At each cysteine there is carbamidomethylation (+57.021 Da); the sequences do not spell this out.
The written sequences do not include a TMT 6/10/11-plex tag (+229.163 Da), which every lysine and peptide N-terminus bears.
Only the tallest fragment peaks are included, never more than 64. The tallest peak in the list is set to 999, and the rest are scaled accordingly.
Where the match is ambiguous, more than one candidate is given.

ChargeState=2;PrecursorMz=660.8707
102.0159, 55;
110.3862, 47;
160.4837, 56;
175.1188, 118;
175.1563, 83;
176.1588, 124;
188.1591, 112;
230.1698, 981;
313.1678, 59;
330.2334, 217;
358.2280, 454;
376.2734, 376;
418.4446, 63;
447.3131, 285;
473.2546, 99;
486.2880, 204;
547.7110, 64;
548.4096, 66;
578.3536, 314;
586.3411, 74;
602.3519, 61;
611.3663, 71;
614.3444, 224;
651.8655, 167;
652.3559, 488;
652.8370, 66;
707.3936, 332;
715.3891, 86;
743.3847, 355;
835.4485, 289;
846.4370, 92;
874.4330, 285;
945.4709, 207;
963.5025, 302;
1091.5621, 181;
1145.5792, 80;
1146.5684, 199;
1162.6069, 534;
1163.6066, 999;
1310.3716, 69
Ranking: {"QQQEMAK": "firm, 99%"}
Monoisotopic mass: 1319.7273 Da; Precursor error: -0.4 ppm; Matched intensity: 65%; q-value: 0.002; Protein: Golgin subfamily A member 1 (GOLGA1, A0A8V1AHG3); Residues: 177-183; Species: Gallus gallus; Peptide ends: one end was not made by the enzyme; Order not fixed by the main ion series: none
Labelled peaks:
m/z 376.27: y1
m/z 447.31: y2
m/z 578.35: y3
m/z 707.39: y4
m/z 835.45: y5
m/z 963.50: y6
m/z 358.23: b1
m/z 486.29: b2
m/z 614.34: b3
m/z 743.38: b4
m/z 874.43: b5
m/z 945.47: b6
m/z 473.25: y6-H2O²⁺
m/z 330.23: a1
m/z 586.34: a3
m/z 715.39: a4
m/z 846.44: a5
m/z 651.87: parent-H2O²⁺
m/z 652.36: parent-NH3²⁺
m/z 230.17: tag ion

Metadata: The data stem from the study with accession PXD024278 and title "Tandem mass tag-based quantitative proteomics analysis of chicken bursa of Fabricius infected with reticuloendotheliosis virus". The material is from Gallus gallus. Recorded for this sample: strain: specific-pathogen-free chicken; material: bursa of Fabricius; fraction: 8. Proteolytic enzyme: trypsin. Instrument: Q Exactive Plus (fragmentation by HCD).